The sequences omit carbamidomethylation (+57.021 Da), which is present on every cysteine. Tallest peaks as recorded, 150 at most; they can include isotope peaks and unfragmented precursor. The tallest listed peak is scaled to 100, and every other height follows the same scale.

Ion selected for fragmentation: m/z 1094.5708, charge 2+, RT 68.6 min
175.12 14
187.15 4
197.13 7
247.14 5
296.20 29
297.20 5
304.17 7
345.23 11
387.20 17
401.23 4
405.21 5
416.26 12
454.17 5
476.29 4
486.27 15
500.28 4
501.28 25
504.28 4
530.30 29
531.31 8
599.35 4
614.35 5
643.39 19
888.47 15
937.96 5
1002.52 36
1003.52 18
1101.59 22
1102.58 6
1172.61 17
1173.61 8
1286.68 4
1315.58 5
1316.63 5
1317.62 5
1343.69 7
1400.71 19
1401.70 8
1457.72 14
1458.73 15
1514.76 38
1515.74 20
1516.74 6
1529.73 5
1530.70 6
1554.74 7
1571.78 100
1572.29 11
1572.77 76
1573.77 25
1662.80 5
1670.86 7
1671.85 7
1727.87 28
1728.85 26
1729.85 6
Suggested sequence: ITVFGVGGGGGNAVNNMINAGLR [0.99]
Molecular formula: C93H154N30O29S | Monoisotopic mass: 2187.1219 Da | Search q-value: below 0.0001 | Precursor neutral mass: 2187.127 Da
Fragment matches: 175.12 [y1], 187.15 [a2], 197.13 [b2-H2O], 247.14 [VF internal], 296.20 [b3-H2O], 297.20 [b3-H2O M+1], 304.17 [VFG internal], 345.23 [y3], 405.21 [TVFG internal], 416.26 [y4], 500.28 [b5-H2O], 530.30 [y5], 531.31 [y5 M+1], 599.35 [b6-H2O], 643.39 [y6], 888.47 [y8], 937.96 [y20^2], 1002.52 [y9], 1003.52 [y9 M+1], 1101.59 [y10], 1172.61 [y11], 1173.61 [y11 M+1], 1286.68 [y12], 1343.69 [y13], 1400.71 [y14], 1401.70 [y14 M+1], 1457.72 [y15], 1458.73 [y15 M+1], 1514.76 [y16], 1554.74 [y17-NH3], 1571.78 [y17], 1572.77 [y17 M+1], 1573.77 [y17 M+2], 1670.86 [y18], 1671.85 [y18 M+1], 1727.87 [y19]

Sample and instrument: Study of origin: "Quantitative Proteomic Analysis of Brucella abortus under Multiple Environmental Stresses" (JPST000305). The sample material stems from Brucella abortus. The sample: strain: 104-M; material: cells. Proteolysis was carried out with trypsin. Data acquired on Q Exactive.